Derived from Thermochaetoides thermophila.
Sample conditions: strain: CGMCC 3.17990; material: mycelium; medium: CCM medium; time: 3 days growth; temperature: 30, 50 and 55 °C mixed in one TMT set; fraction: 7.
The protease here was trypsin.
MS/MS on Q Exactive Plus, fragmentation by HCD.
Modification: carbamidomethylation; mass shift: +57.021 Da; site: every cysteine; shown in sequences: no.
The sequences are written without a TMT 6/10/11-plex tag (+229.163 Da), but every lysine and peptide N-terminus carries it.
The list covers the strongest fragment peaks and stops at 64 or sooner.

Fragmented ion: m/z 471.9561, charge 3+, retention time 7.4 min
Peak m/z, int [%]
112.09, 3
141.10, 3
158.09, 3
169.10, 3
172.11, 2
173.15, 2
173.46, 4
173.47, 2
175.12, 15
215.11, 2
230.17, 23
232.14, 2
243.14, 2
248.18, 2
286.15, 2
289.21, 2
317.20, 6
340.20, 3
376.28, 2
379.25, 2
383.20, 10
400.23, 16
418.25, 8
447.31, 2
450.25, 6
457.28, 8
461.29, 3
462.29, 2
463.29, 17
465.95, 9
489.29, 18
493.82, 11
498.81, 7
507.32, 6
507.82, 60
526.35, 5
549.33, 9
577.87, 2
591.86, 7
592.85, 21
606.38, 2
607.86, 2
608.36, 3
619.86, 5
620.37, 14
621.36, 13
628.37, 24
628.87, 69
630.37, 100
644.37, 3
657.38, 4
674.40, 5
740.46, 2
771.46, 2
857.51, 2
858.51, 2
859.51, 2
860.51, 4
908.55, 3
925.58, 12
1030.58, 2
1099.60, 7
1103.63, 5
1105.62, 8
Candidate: STAPAKPAGR (prob. 99%)
Formula: C56[13C]8H110N16[15N]2O17
Calculated mass: 1412.8505 Da
Protein's organism: Chaetomium thermophilum
Residues the ladder does not order: P4-A5, P7-A8
Peak annotations: y1 = 175.12, y2 = 232.14, y4 = 400.23, y5 2+ = 379.25, y7 = 925.58, y7 2+ = 463.29, y8 2+ = 498.81, y9 2+ = 549.33, b1 = 317.20, b2 = 418.25, b3 = 489.29, b5 = 657.38, b6 2+ = 507.82, b8 2+ = 591.86, b9 2+ = 620.37, y1-NH3 = 158.09, y2-NH3 = 215.11, y3-NH3 = 286.15, y4-NH3 = 383.20, y5-NH3 = 740.46, y7-NH3 = 908.55, a1 = 289.21, a3 = 461.29, parent-H2O 3+ = 465.95, internal PAK = 526.35, imm. R-NH3 = 112.09, intact tag = 230.17